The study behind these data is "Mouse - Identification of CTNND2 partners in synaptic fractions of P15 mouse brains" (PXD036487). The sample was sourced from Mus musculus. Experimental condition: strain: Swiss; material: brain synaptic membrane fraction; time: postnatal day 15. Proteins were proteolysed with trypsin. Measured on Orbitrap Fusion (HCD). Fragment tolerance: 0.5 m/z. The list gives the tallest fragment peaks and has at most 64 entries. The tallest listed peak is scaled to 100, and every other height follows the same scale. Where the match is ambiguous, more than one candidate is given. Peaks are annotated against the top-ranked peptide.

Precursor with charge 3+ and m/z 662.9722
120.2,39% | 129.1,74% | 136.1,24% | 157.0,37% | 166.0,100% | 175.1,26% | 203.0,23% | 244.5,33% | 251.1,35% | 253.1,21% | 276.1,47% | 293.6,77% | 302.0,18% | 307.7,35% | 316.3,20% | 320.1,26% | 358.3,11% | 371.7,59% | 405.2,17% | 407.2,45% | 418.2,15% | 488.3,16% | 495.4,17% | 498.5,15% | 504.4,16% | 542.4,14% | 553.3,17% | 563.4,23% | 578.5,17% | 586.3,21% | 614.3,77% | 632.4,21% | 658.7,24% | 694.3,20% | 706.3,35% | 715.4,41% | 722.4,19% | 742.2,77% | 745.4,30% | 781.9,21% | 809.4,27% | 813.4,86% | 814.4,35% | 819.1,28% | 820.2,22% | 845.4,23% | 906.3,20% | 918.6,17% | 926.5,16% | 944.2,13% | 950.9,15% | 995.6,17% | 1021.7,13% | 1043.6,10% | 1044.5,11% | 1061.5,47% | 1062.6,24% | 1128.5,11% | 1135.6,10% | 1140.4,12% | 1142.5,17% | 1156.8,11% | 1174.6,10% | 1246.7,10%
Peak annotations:
166.0	y1 +F
253.1	y2 +S
845.4	y7
1061.5	y9 +SE
1174.6	y10 +L
251.1	b2 +HI
418.2	b3 +S(+79.97)
614.3	b5 +PV
307.7	b5++
742.2	b6 +Q
371.7	b6++
813.4	b7 +A
407.2	b7++
926.5	b8 +L
1142.5	b10 +SE
320.1	b3-H3PO4
715.4	b7-H3PO4
358.3	b7-H3PO4++
819.1	b15-H3PO4++
1044.5	b10-H3PO4 or y9-NH3
120.2	Imm-F
814.4	b7 M+1
1062.6	y9 M+1
Putative peptide: HIS(+79.97)PVQALSEFKAMDSF
Confidence: 0.98
Other possibilities: nothing close
PTMs: phosphorylation on S3
Theoretical neutral mass: 1985.8958 Da
Error: -0.5 ppm
Matched intensity: 48%
Bond coverage: 9 of 16
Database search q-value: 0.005
From protein: Catenin alpha-2 (Ctnna2, Q61301)
Protein positions: 937-953
Protein's organism: Mus musculus
Neutral mass: 1985.895 Da
Order taken from the database: H1-I2, P4-V5, S9-E10, F11-D15